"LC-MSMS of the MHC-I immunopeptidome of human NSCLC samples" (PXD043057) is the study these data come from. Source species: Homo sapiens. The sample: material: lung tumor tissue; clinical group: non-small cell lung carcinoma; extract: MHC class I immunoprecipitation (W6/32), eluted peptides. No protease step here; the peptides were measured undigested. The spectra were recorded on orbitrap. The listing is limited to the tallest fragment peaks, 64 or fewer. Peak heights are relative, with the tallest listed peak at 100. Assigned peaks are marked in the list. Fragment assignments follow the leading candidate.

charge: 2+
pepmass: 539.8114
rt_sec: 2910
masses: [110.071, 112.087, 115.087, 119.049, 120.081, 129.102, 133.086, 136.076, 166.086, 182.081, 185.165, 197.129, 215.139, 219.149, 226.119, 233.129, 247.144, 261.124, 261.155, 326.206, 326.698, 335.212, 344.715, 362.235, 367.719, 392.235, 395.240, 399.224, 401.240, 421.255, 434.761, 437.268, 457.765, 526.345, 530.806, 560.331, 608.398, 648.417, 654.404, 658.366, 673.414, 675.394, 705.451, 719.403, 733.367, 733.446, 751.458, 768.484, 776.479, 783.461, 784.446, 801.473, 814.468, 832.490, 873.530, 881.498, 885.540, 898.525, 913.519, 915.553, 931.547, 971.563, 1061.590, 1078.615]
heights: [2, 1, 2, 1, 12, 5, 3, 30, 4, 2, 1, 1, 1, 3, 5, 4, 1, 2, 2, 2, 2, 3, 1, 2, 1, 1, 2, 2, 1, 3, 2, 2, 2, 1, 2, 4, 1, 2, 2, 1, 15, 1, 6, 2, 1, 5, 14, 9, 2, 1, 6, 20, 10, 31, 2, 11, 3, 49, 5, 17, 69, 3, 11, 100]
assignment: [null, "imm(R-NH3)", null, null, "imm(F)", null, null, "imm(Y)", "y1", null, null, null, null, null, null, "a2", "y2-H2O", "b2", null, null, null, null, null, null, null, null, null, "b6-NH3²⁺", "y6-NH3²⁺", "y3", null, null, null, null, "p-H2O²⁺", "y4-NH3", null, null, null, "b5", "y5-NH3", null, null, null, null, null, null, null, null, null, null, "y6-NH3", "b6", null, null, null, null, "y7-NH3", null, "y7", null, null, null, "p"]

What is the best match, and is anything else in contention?
YPQLRRVF
ID confidence: 99%

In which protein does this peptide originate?
Annexin A1 (ANXA1, P04083), residues 230 to 237.